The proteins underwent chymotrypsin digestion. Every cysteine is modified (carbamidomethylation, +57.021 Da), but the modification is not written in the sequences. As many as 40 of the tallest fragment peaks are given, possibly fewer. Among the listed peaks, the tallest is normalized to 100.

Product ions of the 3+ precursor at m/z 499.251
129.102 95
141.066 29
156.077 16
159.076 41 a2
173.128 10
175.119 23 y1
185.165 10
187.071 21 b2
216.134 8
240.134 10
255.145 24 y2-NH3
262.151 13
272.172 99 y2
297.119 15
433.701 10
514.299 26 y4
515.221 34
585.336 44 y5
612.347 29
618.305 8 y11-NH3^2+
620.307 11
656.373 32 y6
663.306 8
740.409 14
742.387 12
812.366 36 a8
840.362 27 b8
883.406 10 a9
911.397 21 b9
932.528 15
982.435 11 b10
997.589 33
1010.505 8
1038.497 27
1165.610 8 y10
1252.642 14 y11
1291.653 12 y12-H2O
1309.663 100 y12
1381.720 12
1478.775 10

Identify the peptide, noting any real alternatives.
GEGSSREHAALEPR
Confidence: good, 90%
Other contenders: -